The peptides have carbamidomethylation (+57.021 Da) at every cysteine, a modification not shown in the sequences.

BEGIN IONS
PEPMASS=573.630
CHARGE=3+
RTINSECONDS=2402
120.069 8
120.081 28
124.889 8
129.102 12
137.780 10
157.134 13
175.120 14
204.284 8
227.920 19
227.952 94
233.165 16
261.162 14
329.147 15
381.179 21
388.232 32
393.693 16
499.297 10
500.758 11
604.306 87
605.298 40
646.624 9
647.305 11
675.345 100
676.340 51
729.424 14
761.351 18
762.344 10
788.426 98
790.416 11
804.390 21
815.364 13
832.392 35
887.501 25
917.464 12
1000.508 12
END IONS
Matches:
1. FLEQ[+0.9840]QNAVLASEVNR - 55%
2. FLEQQ[+0.9840]NAVLASEVNR - 40%
Same sequence; the site is what is uncertain.
Neutral mass: 1717.868 Da
Labelled peaks for the leading candidate: y6 at 675.345 | y7 at 788.426 | y5 at 604.306 | b7 at 832.392 | y3 at 388.232 | immonium F at 120.081 | y8 at 887.501 | a7 at 804.390 | b6 at 761.351 | a2 at 233.165 | y1 at 175.120 | b2 at 261.162 | b7-NH3 at 815.364 | b5 at 647.305

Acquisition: Species listed for the study: Mus musculus and Heterocephalus glaber. Sample conditions: extract: in-gel tryptic digest. The proteins underwent trypsin digestion. Recorded with HCD fragmentation (instrument: Orbitrap Exploris 480).